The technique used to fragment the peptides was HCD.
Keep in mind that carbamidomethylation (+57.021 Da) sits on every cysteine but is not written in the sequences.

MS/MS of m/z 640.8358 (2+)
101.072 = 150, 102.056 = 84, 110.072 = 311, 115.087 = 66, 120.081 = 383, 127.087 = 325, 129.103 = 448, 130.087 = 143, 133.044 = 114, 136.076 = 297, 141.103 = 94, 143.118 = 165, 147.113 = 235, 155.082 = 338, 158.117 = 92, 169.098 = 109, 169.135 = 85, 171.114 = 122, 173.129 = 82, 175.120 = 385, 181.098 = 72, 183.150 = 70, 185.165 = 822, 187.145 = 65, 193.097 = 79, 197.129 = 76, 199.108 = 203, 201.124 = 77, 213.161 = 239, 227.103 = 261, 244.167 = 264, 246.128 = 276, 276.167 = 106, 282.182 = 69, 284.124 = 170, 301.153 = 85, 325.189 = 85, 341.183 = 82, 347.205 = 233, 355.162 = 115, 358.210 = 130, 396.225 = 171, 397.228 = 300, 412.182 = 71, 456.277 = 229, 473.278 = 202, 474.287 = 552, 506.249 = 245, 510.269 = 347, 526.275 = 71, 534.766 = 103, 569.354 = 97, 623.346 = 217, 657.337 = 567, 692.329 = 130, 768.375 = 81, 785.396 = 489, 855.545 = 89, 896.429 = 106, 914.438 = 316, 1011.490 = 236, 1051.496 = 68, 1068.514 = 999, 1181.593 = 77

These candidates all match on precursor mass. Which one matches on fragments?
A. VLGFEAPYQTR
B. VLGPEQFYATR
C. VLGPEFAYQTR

Candidate B.

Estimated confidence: 99%
Fragment matches:
Q immonium 101.07
E immonium 102.06
F immonium 120.08
internal GP-CO 127.09
Y immonium 136.08
internal LG-CO 143.12
internal GP 155.08
internal LG 171.11
y1 175.12
a2 185.17
internal PE-CO 199.11
b2 213.16
internal PE 227.10
y2 276.17
internal GPE 284.12
y3 347.21
internal PEQ 355.16
internal GPEQ 412.18
y8²⁺ 506.25
y4 510.27
y9²⁺ 534.77
y5 657.34
y6-NH3 768.38
y6 785.40
y7-H2O 896.43
y7 914.44
y8 1011.49
y9-NH3 1051.50
y9 1068.51
y10 1181.59